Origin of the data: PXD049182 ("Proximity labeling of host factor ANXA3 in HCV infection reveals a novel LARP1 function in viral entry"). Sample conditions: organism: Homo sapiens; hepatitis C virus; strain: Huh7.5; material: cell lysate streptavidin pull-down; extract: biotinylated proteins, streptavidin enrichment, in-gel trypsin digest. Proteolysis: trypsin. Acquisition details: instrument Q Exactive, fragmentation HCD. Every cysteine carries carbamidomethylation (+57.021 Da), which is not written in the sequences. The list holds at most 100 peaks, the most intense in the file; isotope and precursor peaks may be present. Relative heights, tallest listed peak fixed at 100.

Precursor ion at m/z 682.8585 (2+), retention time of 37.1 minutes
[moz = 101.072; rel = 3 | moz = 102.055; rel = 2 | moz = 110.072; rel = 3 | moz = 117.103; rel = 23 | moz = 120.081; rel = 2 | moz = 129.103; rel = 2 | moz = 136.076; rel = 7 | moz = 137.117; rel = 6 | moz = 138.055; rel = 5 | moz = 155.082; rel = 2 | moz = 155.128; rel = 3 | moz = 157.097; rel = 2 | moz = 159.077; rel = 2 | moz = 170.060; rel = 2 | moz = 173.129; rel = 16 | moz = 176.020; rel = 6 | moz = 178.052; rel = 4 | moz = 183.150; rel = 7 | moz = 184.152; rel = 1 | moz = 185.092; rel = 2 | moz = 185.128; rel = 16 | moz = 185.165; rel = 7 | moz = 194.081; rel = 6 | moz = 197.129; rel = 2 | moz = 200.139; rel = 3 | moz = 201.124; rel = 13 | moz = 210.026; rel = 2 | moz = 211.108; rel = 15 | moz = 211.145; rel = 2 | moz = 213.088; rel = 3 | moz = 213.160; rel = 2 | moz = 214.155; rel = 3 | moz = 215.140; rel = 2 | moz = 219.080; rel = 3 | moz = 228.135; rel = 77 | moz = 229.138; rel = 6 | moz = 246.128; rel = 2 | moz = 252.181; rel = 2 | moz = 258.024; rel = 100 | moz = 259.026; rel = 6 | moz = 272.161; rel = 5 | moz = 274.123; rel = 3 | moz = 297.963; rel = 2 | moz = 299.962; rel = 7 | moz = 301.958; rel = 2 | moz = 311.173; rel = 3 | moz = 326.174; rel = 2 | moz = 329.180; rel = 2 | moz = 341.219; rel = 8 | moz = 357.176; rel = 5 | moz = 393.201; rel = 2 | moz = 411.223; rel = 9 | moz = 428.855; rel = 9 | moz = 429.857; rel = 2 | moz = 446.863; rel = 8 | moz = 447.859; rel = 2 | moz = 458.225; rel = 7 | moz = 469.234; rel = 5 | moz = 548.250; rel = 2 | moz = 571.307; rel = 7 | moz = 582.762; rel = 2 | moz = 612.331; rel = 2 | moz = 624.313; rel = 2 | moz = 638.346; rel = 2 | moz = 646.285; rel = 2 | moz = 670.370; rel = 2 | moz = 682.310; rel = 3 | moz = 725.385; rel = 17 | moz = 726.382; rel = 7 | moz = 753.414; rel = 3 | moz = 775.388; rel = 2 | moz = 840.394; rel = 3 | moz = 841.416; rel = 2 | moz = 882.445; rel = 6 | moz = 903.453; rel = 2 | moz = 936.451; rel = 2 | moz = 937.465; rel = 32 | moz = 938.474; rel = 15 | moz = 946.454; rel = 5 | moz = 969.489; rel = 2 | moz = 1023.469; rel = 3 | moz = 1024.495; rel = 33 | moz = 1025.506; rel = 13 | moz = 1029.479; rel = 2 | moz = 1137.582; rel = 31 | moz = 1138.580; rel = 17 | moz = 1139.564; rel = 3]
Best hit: VQISPDSGGLPER(+10.01)
Confidence: 0.99
Elemental formula: C51[13C]6H95N13[15N]4O21
Monoisotopic mass: 1363.6971 Da
Bond coverage: 8 of 12
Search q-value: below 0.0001
Protein match: Far upstream element-binding protein 2 (KHSRP, Q92945)
Position in protein: 178-190
Order taken from the database: V1-Q2, P5-D6, P11-E12
Ion assignments: 101.072 [Imm-Q], 102.055 [Imm-E], 157.097 [int. SP-CO], 173.129 [int. IS-CO], 183.150 [int. LP-CO], 184.152 [int. LP-CO M+1], 185.092 [int. SP], 185.128 [y1], 200.139 [a2], 201.124 [int. IS], 211.108 [b2-NH3], 211.145 [int. LP], 213.088 [int. PD], 228.135 [b2], 229.138 [b2 M+1], 311.173 [int. QIS-H2O], 329.180 [int. QIS], 341.219 [b3], 411.223 [y3], 469.234 [y9^2], 624.313 [y12-H2O^2], 638.346 [y6], 725.385 [y7], 726.382 [y7 M+1], 841.416 [b9], 937.465 [y9], 938.474 [y9 M+1], 1024.495 [y10], 1025.506 [y10 M+1], 1137.582 [y11], 1138.580 [y11 M+1]